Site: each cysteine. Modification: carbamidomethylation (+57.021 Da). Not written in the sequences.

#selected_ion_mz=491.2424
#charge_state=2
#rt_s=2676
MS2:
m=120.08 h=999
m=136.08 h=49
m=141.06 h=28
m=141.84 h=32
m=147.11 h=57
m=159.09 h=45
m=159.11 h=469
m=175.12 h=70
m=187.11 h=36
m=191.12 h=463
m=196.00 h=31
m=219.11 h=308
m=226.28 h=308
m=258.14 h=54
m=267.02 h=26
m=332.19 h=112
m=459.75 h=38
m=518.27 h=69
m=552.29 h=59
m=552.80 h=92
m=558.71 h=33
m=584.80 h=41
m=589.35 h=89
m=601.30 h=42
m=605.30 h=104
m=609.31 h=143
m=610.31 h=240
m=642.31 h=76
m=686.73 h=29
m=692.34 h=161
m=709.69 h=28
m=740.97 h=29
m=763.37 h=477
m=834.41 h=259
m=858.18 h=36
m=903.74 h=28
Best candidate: FAASSWGQK
Confidence in the match: 99%
Modifications: none; Calculated monoisotopic mass: 980.4716 Da; Bond coverage: 7 of 8; Source protein: Large ribosomal subunit protein eL14 domain-containing protein (CHLRE_17g701200v5, A8IQE3); Position in protein: 84-92; Organism: Chlamydomonas reinhardtii; Measured neutral mass: 980.470 Da; Stretches of unproven order: G7-Q8
Annotation: 120.08 is immonium F, 147.11 is y1, 159.09 is immonium W, 191.12 is a2, 219.11 is b2, 258.14 is y2-NH3, 332.19 is y3, 518.27 is y4, 605.30 is y5, 692.34 is y6, 763.37 is y7, 834.41 is y8

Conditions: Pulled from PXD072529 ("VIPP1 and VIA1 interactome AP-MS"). Species listed for the study: Synechocystis sp. PCC 6803 and Chlamydomonas reinhardtii. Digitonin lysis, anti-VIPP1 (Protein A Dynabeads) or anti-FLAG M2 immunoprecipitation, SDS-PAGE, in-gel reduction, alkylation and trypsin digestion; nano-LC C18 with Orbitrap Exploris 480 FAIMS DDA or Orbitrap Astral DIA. The sample: extract: co-immunoprecipitation eluate, in-gel trypsin digest. The digest was prepared with trypsin. Fragmentation by HCD.